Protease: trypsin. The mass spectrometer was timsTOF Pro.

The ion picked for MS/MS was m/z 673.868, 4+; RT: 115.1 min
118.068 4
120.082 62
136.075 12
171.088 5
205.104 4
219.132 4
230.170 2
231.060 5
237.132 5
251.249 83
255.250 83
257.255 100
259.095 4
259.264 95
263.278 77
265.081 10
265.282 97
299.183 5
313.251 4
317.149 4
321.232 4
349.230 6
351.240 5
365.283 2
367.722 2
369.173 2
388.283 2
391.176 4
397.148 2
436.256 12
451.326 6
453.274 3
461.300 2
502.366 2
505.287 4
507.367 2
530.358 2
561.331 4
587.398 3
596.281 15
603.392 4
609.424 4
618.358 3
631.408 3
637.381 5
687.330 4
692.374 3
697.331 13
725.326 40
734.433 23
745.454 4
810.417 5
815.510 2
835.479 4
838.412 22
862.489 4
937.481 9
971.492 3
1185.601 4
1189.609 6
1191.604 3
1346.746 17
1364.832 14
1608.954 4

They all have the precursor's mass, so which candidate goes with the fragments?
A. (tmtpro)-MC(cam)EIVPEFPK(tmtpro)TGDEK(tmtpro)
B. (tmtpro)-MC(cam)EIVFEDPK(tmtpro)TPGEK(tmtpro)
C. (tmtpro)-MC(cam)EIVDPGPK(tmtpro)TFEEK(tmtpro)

B - (tmtpro)-MC(cam)EIVFEDPK(tmtpro)TPGEK(tmtpro). b and y ions matched in the spectrum: 6 for A, 11 for B and 6 for C.

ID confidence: confident
Ion assignments: 120.082 is immonium F; 725.326 is b3; 734.433 is y4; 838.412 is b4; 596.281 is b2; 1364.832 is y7; 697.331 is a3; 436.256 is b1; 937.481 is b5; 451.326 is y1; 810.417 is a4; 637.381 is y3; 835.479 is y5; 631.408 is int PK(tmtpro)T; 971.492 is b11-NH3++; 367.722 is y4++